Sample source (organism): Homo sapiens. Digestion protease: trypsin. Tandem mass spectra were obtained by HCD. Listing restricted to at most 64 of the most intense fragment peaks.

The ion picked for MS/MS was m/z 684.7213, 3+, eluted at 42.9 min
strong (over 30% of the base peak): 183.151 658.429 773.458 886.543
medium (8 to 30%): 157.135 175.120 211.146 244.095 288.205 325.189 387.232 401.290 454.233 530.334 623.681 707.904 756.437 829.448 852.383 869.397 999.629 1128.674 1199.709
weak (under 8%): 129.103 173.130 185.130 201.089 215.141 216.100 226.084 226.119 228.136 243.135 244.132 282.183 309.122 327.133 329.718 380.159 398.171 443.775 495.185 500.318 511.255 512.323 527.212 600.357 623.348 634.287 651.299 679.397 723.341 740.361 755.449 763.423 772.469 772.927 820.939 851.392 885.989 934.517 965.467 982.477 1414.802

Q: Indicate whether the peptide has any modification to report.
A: Yes. Modification entry: deamidation on N14.

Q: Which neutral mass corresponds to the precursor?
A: It comes to 2051.142 Da, via (m/z − 1.00728) × 3.

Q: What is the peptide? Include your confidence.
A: LAPLNEGGTAELLN[Deamidated]KEILR
ID confidence: 99%
Competing matches: none in contention

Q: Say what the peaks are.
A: a2+ at 157.135; y1+ at 175.120; internal PL-CO at 183.151; b2+ at 185.130; internal AE at 201.089; internal PL at 211.146; internal EL-CO at 215.141; internal GGT at 216.100; internal NE-H2O at 226.084; internal LN at 228.136; internal EL at 243.135; internal NE at 244.095; internal N[Deamidated]K at 244.132; b3+ at 282.183; y2+ at 288.205; internal PLN at 325.189; y5++ at 329.718; y6++ at 387.232; y3+ at 401.290; y7++ at 443.775; internal PLNE at 454.233; y8++ at 500.318; internal PLNEG at 511.255; y4-H2O+ at 512.323; y4+ at 530.334; y10++ at 600.357; y17+++ at 623.348; y17+++ iso1 at 623.681; y5+ at 658.429; y12++ at 679.397; y13++ at 707.904; y6-H2O+ at 755.449; y6-NH3+ at 756.437; y14-H2O++ at 763.423; y6+ at 773.458; y15-NH3++ at 820.939; y15++ at 829.448; y16++ at 885.989; y7+ at 886.543; y17++ at 934.517; y8+ at 999.629; y9+ at 1128.674; y10+ at 1199.709; y13+ at 1414.802